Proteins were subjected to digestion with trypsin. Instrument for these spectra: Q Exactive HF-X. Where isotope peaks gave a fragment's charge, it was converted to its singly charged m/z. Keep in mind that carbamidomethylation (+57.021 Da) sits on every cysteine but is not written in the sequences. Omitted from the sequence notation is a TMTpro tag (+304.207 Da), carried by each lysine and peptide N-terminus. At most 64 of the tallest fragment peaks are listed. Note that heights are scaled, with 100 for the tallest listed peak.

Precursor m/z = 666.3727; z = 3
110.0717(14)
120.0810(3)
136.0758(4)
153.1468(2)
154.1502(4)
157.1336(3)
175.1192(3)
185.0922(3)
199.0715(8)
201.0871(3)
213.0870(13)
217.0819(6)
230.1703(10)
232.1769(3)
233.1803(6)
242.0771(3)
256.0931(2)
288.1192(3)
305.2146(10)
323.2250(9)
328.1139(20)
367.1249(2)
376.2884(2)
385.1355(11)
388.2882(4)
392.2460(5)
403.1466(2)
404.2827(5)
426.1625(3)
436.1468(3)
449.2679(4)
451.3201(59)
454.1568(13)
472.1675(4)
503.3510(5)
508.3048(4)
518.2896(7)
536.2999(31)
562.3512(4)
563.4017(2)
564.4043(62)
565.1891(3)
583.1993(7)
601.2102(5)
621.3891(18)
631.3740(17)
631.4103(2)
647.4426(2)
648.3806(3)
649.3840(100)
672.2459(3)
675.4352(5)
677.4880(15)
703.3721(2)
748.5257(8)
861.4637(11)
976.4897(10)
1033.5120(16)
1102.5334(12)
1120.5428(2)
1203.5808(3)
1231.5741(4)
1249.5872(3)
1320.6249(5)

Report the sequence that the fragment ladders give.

A neutral mass of 1996.096 Da follows from the precursor at m/z 666.3727 with charge 3+.

Start at 19.018 (water plus a proton) and follow the y series from the C-terminus:
y1 451.3201: +432.3023 = K(+304.21)
y2 564.4043: +113.0842 = L/I
y3 677.4880: +113.0837 = L/I
y4 748.5257: +71.0377 = A
Subtracting the last y ion from MH+: 1248.58 = an open gap

b-ion ladder, read starting at the N-terminus, from a single proton (1.007):
b1 392.2460: +391.2387 = S with the terminal +304.21
b2 449.2679: +57.0219 = G
b3 536.2999: +87.0320 = S
b4 649.3840: +113.0841 = L/I
b6 861.4637: +212.0797 = possibly D + P (order not shown)
b7 976.4897: +115.0260 = D
b8 1033.5120: +57.0223 = G
b9 1120.5428: +87.0308 = S
b10 1249.5872: +129.0444 = E
b11 1320.6249: +71.0377 = A
Going from the last b ion to the whole peptide (MH+ minus water): 658.47 = an open gap

Reading, N- to C-terminus: SGSL{212.0797}DGSEALLK (unresolved stretches are given as masses). I and L are not distinguished.

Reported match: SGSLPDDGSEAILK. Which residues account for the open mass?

PD weighs 212.080, for the gap of 212.0797.
Calculated mass 1996.097 Da; observed 1996.096 Da.

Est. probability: 99%
Assignments: internal PD-CO (185.0922), internal SE-H2O (199.0715), internal EA (201.0871), internal PD (213.0870), internal SE (217.0819), internal SEA (288.1192), tag ion (305.2146), internal PDD (328.1139), internal PDDG (385.1355), b1 (392.2460), b2 (449.2679), y1 (451.3201), internal PDDGS (472.1675), a3 (508.3048), b3-H2O (518.2896), b3 (536.2999), y2 (564.4043), internal PDDGSE (601.2102), a4 (621.3891), b4-H2O (631.3740), b4 (649.3840), y3 (677.4880), y4 (748.5257), b6 (861.4637), b7 (976.4897), b8 (1033.5120), b9-H2O (1102.5334), b9 (1120.5428), b10-H2O (1231.5741), b10 (1249.5872), b11 (1320.6249)